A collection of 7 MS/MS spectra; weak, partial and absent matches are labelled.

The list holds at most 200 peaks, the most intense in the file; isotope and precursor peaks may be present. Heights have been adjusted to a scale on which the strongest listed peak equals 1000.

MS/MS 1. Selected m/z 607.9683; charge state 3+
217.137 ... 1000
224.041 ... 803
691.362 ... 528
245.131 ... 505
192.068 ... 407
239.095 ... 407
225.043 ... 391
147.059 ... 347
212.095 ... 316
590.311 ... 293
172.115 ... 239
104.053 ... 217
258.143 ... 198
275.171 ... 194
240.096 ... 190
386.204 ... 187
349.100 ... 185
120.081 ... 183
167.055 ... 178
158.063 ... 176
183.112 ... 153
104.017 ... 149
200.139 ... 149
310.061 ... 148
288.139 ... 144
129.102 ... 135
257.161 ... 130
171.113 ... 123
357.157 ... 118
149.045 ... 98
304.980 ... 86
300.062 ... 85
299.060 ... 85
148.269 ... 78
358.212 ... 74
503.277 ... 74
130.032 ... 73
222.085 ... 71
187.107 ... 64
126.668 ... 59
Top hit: MLIC[+71.0371]C[+71.0371]PTNITSVEQK
Confidence: 90%
Peak identities:
275.171  y2
503.277  y4
590.311  y5
691.362  y6
245.131  b2
358.212  b3
129.102  y1-H2O
257.161  y2-H2O
258.143  y2-NH3
386.204  y3-H2O
217.137  a2
104.053  imm. M

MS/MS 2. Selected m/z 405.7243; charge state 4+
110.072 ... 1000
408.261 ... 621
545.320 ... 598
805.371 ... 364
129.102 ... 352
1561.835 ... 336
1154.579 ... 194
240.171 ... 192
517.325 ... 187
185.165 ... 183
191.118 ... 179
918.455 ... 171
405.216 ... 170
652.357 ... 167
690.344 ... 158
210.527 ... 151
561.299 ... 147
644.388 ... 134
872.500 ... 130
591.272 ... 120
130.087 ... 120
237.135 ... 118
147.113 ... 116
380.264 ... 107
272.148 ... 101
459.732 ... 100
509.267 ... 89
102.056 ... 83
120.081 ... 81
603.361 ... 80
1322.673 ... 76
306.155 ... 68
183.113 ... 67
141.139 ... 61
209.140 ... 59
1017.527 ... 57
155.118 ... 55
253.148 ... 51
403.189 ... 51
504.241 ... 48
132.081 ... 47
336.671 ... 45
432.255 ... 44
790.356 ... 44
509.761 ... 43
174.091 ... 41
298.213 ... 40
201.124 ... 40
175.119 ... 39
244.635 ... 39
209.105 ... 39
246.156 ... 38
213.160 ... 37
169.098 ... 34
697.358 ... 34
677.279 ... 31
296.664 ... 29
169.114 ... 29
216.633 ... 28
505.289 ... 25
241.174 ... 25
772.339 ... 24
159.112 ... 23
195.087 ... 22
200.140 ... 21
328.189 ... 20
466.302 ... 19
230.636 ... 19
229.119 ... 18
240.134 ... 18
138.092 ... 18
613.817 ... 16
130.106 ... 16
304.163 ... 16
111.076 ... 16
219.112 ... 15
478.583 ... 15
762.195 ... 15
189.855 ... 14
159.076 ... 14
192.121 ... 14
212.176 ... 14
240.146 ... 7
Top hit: GFDAVTVDKIAERAK
Confidence: 90%
Peak identities:
147.113  y1
408.261  y7++
591.272  b6
690.344  b7
805.371  b8
129.102  y1-H2O
130.087  y1-NH3
200.140  y2-H2O
201.124  y2-NH3
102.056  imm. E
120.081  imm. F
130.106  y1-H2O iso1

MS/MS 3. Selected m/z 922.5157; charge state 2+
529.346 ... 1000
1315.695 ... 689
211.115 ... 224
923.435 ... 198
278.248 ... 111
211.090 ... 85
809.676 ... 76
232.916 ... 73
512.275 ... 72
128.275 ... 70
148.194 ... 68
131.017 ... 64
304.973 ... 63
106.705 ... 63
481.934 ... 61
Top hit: IC[+71.0371]PSITQRMLTLQLR
Confidence: 60%
Peak identities:
529.346  y4
1315.695  b11

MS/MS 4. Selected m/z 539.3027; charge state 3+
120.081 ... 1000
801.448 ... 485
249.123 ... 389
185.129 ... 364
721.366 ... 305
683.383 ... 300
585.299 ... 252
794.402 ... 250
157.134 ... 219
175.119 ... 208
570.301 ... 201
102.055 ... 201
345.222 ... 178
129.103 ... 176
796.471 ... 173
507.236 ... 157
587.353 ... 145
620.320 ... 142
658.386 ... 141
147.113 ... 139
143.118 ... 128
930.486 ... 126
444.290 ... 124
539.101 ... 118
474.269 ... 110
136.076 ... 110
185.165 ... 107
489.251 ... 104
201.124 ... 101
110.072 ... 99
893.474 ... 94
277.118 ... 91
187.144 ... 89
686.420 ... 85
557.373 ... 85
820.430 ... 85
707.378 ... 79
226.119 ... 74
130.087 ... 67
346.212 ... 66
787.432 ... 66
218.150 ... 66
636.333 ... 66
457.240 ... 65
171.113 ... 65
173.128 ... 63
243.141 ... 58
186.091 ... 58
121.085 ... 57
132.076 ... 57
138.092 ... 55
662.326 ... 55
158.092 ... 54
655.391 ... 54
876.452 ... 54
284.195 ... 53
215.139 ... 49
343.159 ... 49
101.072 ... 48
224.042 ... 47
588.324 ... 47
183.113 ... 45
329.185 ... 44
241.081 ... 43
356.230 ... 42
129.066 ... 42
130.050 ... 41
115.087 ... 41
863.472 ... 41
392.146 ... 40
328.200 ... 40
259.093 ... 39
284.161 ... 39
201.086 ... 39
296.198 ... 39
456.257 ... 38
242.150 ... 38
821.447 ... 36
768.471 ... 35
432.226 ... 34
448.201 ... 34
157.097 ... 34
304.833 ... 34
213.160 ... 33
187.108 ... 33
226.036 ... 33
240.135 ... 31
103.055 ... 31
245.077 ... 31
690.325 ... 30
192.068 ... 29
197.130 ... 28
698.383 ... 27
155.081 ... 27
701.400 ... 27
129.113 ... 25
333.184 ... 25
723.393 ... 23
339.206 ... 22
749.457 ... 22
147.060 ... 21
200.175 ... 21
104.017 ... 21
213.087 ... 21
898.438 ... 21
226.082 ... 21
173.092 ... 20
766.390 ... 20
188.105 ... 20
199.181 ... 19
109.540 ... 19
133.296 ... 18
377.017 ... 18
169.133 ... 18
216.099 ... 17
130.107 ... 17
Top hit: RAVDAGILVTIC[+71.0371]TGR
Confidence: 90%
Peak identities:
175.119  y1
333.184  y3
507.236  y4
620.320  y5
721.366  y6
820.430  y7
570.301  b6
683.383  b7
796.471  b8
158.092  y1-NH3
129.113  a1
655.391  a7
768.471  a8

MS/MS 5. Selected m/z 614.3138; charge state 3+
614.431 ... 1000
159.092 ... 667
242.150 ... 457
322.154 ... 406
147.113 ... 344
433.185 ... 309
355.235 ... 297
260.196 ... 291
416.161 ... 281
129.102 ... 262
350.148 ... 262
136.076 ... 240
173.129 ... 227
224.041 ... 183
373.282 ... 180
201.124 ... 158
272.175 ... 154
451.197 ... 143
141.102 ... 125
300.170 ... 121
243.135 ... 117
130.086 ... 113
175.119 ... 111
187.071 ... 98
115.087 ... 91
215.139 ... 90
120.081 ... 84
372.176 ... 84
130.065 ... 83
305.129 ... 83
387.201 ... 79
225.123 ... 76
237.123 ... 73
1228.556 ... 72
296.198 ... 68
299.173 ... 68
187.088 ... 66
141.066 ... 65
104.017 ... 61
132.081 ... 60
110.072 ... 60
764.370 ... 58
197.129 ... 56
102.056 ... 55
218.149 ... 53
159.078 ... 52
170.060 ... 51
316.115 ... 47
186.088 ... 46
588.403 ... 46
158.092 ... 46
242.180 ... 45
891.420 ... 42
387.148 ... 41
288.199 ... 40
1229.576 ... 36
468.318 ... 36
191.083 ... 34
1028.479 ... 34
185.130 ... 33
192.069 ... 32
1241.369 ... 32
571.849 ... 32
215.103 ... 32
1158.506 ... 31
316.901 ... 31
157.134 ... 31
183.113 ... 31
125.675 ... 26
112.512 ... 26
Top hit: LSLWIAEHQMNEELK
Confidence: 99%
Peak identities:
147.113  y1
260.196  y2
891.420  y7
1028.479  y8
1228.556  y10
764.370  y12++
201.124  b2
129.102  y1-H2O
130.086  y1-NH3
183.113  b2-H2O
296.198  b3-H2O
173.129  a2
372.176  internal-EEL
387.201  internal-SLW
102.056  imm. E
110.072  imm. H
159.092  imm. W

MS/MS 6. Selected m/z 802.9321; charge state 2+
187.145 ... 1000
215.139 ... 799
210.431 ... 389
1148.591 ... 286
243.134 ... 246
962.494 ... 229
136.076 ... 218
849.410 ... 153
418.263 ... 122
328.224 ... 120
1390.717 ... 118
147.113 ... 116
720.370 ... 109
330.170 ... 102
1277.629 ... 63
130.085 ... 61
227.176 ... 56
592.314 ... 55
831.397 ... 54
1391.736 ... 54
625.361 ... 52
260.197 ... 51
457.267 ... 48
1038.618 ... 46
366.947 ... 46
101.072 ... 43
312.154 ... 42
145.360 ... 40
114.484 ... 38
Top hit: TILESVLEQC[+71.0371]SALK
Confidence: 90%
Peak identities:
147.113  y1
260.197  y2
418.263  y4
592.314  y5
720.370  y6
849.410  y7
962.494  y8
1148.591  y10
1277.629  y11
1390.717  y12
215.139  b2
328.224  b3
457.267  b4
130.085  y1-NH3
831.397  y7-H2O
625.361  b6-H2O
187.145  a2
227.176  internal-IL
243.134  internal-LE
101.072  imm. Q

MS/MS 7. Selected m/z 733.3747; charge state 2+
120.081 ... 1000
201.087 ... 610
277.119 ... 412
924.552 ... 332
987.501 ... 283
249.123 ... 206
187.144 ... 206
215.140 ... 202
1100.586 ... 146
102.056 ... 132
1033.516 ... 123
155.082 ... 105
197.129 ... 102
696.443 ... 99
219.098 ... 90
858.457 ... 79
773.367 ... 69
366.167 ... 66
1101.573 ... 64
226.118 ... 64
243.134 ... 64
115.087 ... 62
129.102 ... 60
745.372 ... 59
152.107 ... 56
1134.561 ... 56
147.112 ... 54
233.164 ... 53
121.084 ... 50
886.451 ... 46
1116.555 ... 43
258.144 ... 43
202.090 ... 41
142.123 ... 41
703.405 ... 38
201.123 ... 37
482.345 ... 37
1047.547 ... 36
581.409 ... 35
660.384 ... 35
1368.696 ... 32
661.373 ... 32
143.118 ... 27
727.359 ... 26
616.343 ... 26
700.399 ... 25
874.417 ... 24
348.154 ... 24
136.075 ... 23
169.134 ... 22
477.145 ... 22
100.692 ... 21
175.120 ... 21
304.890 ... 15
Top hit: LTADSKEIEIFEA
Confidence: 99%
Peak identities:
219.098  y2
366.167  y3
215.140  b2
745.372  b7
858.457  b8
987.501  b9
1100.586  b10
201.087  y2-H2O
348.154  y3-H2O
1047.547  y9-H2O
197.129  b2-H2O
727.359  b7-H2O
187.144  a2
243.134  internal-EI
249.123  internal-FE-CO
258.144  internal-KE
277.119  internal-FE
102.056  imm. E
120.081  imm. F
121.084  imm. F iso1
202.090  y2-H2O iso1

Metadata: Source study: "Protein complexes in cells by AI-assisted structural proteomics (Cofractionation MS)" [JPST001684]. The biological source of the sample is Bacillus subtilis subsp. subtilis str. 168. Digestion protease: trypsin. Instrument = Q Exactive.